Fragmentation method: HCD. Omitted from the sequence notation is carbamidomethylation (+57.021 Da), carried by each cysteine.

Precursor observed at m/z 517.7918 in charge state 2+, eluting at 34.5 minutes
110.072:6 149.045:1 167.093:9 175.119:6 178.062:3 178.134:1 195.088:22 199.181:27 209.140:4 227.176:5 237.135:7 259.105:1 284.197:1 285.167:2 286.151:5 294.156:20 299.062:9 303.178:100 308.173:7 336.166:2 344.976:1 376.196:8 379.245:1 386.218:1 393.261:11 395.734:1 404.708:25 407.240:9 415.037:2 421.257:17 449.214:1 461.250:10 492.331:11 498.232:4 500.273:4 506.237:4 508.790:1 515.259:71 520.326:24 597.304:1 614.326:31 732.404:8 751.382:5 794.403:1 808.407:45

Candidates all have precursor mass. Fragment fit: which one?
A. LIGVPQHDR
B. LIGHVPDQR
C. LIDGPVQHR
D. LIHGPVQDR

Selected: B, LIGHVPDQR.

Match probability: 99%
Peak annotations: y1 (175.119), y2 (303.178), y4 (515.259), y5 (614.326), y6 (751.382), y6++ (376.196), y7 (808.407), y7++ (404.708), y8++ (461.250), b2 (227.176), b3 (284.197), b4 (421.257), b5 (520.326), b7 (732.404), y2-H2O (285.167), y2-NH3 (286.151), y4-NH3 (498.232), y5-NH3 (597.304), a2 (199.181), a4 (393.261), a5 (492.331), precursor-H2O++ (508.790), internal GH-CO (167.093), internal GH (195.088), internal HV-CO (209.140), internal HV (237.135), internal GHV (294.156), internal IGH (308.173), internal IGHV (407.240), internal HVPD (449.214), imm H (110.072)